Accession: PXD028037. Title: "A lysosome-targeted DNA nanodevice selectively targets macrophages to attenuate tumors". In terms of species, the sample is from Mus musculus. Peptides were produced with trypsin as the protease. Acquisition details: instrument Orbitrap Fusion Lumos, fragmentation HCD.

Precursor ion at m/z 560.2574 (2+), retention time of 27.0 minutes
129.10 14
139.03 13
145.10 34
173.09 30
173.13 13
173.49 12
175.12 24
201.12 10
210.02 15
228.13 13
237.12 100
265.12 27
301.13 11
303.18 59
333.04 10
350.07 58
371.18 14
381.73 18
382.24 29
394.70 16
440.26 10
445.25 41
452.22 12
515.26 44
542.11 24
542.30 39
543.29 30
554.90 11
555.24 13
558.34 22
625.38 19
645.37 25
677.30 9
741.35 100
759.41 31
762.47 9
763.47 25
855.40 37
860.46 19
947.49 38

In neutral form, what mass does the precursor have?
Result 1118.500 Da; calc: (m/z − 1.00728) × 2.

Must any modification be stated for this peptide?
Negative.

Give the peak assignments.
y1+: 175.12
a2+: 237.12
b2+: 265.12
y2+: 303.18
y6++: 371.18
y4+: 515.26
y6+: 741.35
y7+: 855.40

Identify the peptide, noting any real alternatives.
{"TYNPEPDQR": 0.99}

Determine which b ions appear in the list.
b2.

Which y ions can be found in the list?
y1, y2, y4, y6 and y7.